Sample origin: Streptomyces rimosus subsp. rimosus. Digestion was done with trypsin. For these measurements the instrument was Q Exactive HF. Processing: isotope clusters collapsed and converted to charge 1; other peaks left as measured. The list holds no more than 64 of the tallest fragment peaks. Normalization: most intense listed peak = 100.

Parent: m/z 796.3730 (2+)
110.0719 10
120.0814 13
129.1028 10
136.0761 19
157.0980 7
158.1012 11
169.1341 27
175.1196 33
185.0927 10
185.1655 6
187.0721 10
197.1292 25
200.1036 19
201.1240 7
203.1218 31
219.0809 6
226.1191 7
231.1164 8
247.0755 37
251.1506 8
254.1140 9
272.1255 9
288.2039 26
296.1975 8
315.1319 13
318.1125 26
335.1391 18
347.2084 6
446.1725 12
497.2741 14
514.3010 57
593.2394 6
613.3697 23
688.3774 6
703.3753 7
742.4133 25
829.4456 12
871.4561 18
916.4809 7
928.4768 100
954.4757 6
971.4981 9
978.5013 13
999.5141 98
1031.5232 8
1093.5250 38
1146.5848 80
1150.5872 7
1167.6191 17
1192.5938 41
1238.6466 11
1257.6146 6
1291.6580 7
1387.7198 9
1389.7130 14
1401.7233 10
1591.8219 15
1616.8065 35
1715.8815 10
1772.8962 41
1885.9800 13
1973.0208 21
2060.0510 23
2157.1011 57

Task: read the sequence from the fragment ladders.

With a charge of 2+, the precursor at m/z 796.3730 amounts to 1590.731 Da as a neutral molecule.

y series, read from the C-terminus, beginning at water plus a proton (19.018):
y1 175.1196: +156.1018 = R
y2 288.2039: +113.0843 = L/I
y4 514.3010: +226.0971 = a gap that could be E + P
y5 613.3697: +99.0687 = V
y6 742.4133: +129.0436 = E
y7 871.4561: +129.0428 = E
y8 928.4768: +57.0207 = G
y9 999.5141: +71.0373 = A
y10 1146.5848: +147.0707 = F
Mass difference, last y ion to MH+: 445.15 = residues left unassigned

The b series goes from the N-terminus, and its starting value is a proton (1.007):
b2 247.0755: +246.0682 = a gap that could be D + M
b3 318.1125: +71.0370 = A
b4 446.1725: +128.0600 = Q
b5 593.2394: +147.0669 = F

Sequence with mass gaps: <246.0682>AQFAGEEV<226.0971>LR. L stands for leucine or isoleucine, which have the same mass.

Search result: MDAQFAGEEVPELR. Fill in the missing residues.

The gap of 246.0682 is MD, calculated 246.067.
The gap of 226.0971 is PE, calculated 226.095.
Whole peptide: calculated 1590.735 Da, measured 1590.731.

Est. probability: 0.99
Identified fragments:
175.1196 → y1
288.2039 → y2
514.3010 → y4
613.3697 → y5
742.4133 → y6
871.4561 → y7
928.4768 → y8
999.5141 → y9
1146.5848 → y10
247.0755 → b2
318.1125 → b3
446.1725 → b4
593.2394 → b5
497.2741 → y4-NH3
1257.6146 → y11-NH3
219.0809 → a2
169.1341 → int VP-CO
187.0721 → int DA
197.1292 → int VP
200.1036 → int AQ
315.1319 → int DAQ
120.0814 → imm. F